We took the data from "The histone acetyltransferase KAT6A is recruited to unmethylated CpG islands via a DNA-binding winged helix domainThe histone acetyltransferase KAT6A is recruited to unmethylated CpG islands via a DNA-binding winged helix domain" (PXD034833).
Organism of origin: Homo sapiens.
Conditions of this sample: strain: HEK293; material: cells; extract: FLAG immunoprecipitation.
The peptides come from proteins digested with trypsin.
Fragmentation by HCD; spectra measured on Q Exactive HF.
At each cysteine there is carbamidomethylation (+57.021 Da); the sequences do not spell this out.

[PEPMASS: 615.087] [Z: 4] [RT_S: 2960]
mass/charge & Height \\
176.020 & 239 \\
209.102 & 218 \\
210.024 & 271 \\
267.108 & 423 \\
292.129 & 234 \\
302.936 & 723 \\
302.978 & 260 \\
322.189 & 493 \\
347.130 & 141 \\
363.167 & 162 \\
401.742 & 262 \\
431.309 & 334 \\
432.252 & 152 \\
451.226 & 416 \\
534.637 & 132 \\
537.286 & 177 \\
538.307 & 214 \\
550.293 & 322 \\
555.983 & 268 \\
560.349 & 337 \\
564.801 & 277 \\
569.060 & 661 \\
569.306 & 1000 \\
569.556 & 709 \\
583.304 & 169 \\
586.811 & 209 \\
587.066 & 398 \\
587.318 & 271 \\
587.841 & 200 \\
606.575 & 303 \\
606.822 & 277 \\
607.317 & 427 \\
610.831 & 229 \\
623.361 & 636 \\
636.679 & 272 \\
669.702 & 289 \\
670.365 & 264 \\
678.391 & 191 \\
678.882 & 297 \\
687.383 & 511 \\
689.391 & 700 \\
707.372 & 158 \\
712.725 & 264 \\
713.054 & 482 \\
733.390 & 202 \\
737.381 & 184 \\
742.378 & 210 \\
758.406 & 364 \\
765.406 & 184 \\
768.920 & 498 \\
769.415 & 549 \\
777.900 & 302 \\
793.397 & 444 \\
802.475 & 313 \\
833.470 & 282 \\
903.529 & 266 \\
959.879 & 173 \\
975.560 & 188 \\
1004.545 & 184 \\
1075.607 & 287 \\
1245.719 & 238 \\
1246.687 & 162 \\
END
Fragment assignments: {"209.102": "int AH", "267.108": "int HE", "292.129": "int YQ", "322.189": "b3", "363.167": "int YQA", "401.742": "y6^2+", "431.309": "y3", "451.226": "b4", "538.307": "y9^2+", "550.293": "b5", "560.349": "y4", "586.811": "y20^4+", "587.066": "y20^4+ 13C", "587.318": "y20^4+ 13C2", "587.841": "y10^2+", "607.317": "b6", "610.831": "precursor-NH3^4+", "623.361": "y11^2+", "636.679": "y16^3+", "669.702": "y17^3+", "678.391": "y12-H2O^2+", "678.882": "y12-NH3^2+", "687.383": "y12^2+", "689.391": "y5", "712.725": "y18^3+", "713.054": "y18^3+ 13C", "733.390": "b13-H2O^2+", "742.378": "b13^2+", "758.406": "y19^3+", "765.406": "a7", "768.920": "y13^2+", "769.415": "y13^2+ 13C", "777.900": "b14^2+", "793.397": "b7", "802.475": "y6", "903.529": "y7", "1075.607": "y9", "1245.719": "y11"}
Peptide: LAHEVGWKYQAVTATLEEKRK, 99%
Calculated mass: 2456.3176 Da | Bonds covered: 18 of 20 | Measured neutral mass: 2456.319 Da